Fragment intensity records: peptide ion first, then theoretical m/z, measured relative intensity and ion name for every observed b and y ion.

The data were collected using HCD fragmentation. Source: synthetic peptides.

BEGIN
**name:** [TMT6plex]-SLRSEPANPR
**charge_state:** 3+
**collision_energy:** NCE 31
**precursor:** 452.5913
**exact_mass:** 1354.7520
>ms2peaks
175.119 ... 39 [y1+]
272.172 ... 11 [y2+]
277.656 ... 16 [y5++]
293.697 ... 17 [b3++]
337.213 ... 9 [b4++]
401.735 ... 82 [b5++]
457.252 ... 8 [y4+]
485.780 ... 15 [b7++]
542.801 ... 63 [b8++]
554.305 ... 100 [y5+]
591.327 ... 11 [b9++]
770.379 ... 12 [y7+]
END

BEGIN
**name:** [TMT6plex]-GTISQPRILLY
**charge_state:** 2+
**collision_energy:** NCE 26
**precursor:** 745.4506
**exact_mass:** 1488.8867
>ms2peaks
182.081 ... 2 [y1+]
287.192 ... 7 [b1+]
295.165 ... 7 [y2+]
388.239 ... 8 [b2+]
485.288 ... 21 [b7++]
501.323 ... 14 [b3+]
541.830 ... 9 [b8++]
588.355 ... 6 [b4+]
598.372 ... 27 [b9++]
654.914 ... 100 [b10++]
716.414 ... 48 [b5+]
774.487 ... 24 [y6+]
902.546 ... 6 [y7+]
989.578 ... 15 [y8+]
1102.662 ... 9 [y9+]
1203.710 ... 7 [y10+]
END

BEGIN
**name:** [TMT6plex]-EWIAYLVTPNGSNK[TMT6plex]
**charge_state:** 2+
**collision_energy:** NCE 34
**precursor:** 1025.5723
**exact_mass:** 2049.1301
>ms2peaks
359.213 ... 40 [b1+]
376.276 ... 14 [y1+]
490.319 ... 9 [y2+]
545.292 ... 53 [b2+]
577.351 ... 6 [y3+]
634.372 ... 12 [y4+]
658.376 ... 54 [b3+]
729.413 ... 62 [b4+]
748.415 ... 5 [y5+]
845.468 ... 100 [y6+]
846.470 ... 23 [y13++]
892.477 ... 56 [b5+]
946.516 ... 60 [y7+]
1005.561 ... 48 [b6+]
1045.584 ... 33 [y8+]
1104.629 ... 36 [b7+]
1158.668 ... 22 [y9+]
1205.677 ... 21 [b8+]
1321.731 ... 18 [y10+]
1392.768 ... 21 [y11+]
1505.853 ... 6 [y12+]
1691.932 ... 3 [y13+]
END

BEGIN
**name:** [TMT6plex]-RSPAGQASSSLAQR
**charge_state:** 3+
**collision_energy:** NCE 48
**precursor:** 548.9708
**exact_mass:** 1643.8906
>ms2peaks
175.119 ... 100 [y1+]
193.639 ... 34 [b1++]
237.155 ... 10 [b2++]
244.153 ... 1 [y4++]
285.682 ... 3 [b3++]
303.178 ... 14 [y2+]
321.200 ... 10 [b4++]
349.711 ... 27 [b5++]
374.215 ... 38 [y3+]
386.271 ... 14 [b1+]
413.740 ... 65 [b6++]
449.259 ... 24 [b7++]
473.303 ... 4 [b2+]
487.299 ... 21 [y4+]
492.775 ... 26 [b8++]
536.291 ... 26 [b9++]
570.356 ... 2 [b3+]
574.331 ... 25 [y5+]
579.807 ... 23 [b10++]
636.349 ... 2 [b11++]
641.393 ... 5 [b4+]
661.363 ... 28 [y6+]
671.867 ... 1 [b12++]
698.415 ... 16 [b5+]
735.897 ... 2 [b13++]
748.395 ... 34 [y7+]
819.432 ... 22 [y8+]
826.473 ... 7 [b6+]
947.490 ... 2 [y9+]
1004.512 ... 7 [y10+]
1075.549 ... 3 [y11+]
1158.606 ... 2 [b10+]
1172.602 ... 3 [y12+]
1259.634 ... 1 [y13+]
END

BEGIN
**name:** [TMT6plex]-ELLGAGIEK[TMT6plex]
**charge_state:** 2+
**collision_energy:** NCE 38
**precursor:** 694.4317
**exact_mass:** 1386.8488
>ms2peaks
359.213 ... 100 [b1+]
376.276 ... 44 [y1+]
472.297 ... 75 [b2+]
505.318 ... 30 [y2+]
515.329 ... 7 [y8++]
585.381 ... 49 [b3+]
618.402 ... 8 [y3+]
642.402 ... 29 [b4+]
675.424 ... 37 [y4+]
713.440 ... 22 [b5+]
746.461 ... 16 [y5+]
770.461 ... 23 [b6+]
803.482 ... 54 [y6+]
883.545 ... 13 [b7+]
916.567 ... 25 [y7+]
1012.588 ... 12 [b8+]
1029.651 ... 23 [y8+]
END

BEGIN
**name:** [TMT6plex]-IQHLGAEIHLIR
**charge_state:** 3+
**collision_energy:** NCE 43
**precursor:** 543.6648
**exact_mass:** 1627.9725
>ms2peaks
175.119 ... 32 [y1+]
269.677 ... 3 [y4++]
288.203 ... 7 [y2+]
304.690 ... 24 [b3++]
326.219 ... 2 [y5++]
343.254 ... 42 [b1+]
361.232 ... 6 [b4++]
389.742 ... 18 [b5++]
401.287 ... 13 [y3+]
425.261 ... 9 [b6++]
471.313 ... 100 [b2+]
489.782 ... 6 [b7++]
538.346 ... 18 [y4+]
608.372 ... 26 [b3+]
651.430 ... 10 [y5+]
780.473 ... 7 [y6+]
851.510 ... 4 [y7+]
908.531 ... 34 [y8+]
1021.615 ... 6 [y9+]
END

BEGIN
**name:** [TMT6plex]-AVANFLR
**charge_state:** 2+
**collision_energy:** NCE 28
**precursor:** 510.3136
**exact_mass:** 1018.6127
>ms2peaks
175.119 ... 100 [y1+]
288.203 ... 4 [y2+]
301.207 ... 20 [b1+]
400.276 ... 9 [b2+]
435.271 ... 2 [y3+]
471.313 ... 5 [b3+]
549.314 ... 1 [y4+]
585.356 ... 14 [b4+]
620.352 ... 3 [y5+]
719.420 ... 6 [y6+]
732.424 ... 20 [b5+]
845.508 ... 10 [b6+]
END

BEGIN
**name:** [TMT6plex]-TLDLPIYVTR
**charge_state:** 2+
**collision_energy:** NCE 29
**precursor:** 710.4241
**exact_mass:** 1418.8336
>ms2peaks
175.119 ... 19 [y1+]
276.167 ... 2 [y2+]
331.218 ... 18 [b1+]
375.235 ... 2 [y3+]
444.302 ... 10 [b2+]
538.298 ... 2 [y4+]
559.329 ... 95 [b3+]
672.413 ... 24 [b4+]
748.435 ... 19 [y6+]
861.519 ... 100 [y7+]
882.550 ... 19 [b6+]
976.546 ... 15 [y8+]
1045.613 ... 14 [b7+]
1089.630 ... 16 [y9+]
1144.682 ... 8 [b8+]
1245.729 ... 9 [b9+]
END